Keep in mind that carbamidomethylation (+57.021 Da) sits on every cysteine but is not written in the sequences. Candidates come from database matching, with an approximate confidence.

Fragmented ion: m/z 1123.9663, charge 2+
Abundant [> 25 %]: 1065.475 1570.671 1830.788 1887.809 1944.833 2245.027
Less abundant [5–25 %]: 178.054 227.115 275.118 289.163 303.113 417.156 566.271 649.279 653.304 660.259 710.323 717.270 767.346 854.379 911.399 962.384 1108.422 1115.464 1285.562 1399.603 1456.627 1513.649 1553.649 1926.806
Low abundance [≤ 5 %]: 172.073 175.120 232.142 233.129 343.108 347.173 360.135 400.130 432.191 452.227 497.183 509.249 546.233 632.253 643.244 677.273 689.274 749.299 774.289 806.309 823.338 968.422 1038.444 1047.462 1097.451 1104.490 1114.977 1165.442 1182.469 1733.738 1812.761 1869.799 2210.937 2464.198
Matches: unknown
Precursor neutral mass: 2245.918 Da

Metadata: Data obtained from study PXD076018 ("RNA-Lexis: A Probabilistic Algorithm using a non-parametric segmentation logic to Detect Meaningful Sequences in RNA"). In terms of species, the sample is from Homo sapiens. Peptides were produced with trypsin as the protease. The mass spectrometer used for acquisition was Orbitrap Exploris 480. These are deconvoluted peaks, so an ion of higher charge, the precursor included, can appear at its 1+ m/z.